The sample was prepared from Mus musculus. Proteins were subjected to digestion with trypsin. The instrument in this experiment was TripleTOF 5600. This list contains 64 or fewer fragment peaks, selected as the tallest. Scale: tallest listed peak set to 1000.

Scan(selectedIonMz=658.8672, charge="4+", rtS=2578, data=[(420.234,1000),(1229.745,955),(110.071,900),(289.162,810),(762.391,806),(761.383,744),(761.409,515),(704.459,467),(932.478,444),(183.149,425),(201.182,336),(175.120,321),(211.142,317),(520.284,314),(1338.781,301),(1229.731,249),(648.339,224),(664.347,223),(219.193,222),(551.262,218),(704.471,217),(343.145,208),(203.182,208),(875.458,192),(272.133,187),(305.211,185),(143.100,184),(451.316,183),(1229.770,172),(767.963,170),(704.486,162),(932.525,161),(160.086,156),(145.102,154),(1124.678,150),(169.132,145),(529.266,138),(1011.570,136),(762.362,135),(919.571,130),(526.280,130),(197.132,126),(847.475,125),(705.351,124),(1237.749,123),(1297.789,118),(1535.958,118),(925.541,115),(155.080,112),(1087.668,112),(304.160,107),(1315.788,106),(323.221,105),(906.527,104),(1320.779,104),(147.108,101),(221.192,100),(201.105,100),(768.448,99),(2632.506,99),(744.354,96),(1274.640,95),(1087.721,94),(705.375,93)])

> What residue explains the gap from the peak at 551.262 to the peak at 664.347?
The interval measures 113.085 and matches leucine or isoleucine (L/I), residue mass 113.084.

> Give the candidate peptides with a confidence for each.
1. [iTRAQ8plex]-DPAGRPLLLTPVLSHPIFDNR 0.90

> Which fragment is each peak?
110.071 is imm H, 175.120 is y1, 272.133 is y2-17, 289.162 is y2, 305.211 is intact tag, 420.234 is b1, 551.262 is y4, 664.347 is y5, 744.354 is y6-17, 761.383 is y6, 767.963 is b12(2+), 1011.570 is b7, 1124.678 is b8, 1237.749 is b9, 1320.779 is b10-18, 1338.781 is b10

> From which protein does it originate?
Transcription factor p65 (Rela, Q04207), residues 167 to 187.

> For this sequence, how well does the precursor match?
The deviation from the calculated m/z of 658.8774 is -15.4 ppm.

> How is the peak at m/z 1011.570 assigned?
The identity of the m/z 1011.570 peak is b7: the first 7 residues (DPAGRPL), charge 1+.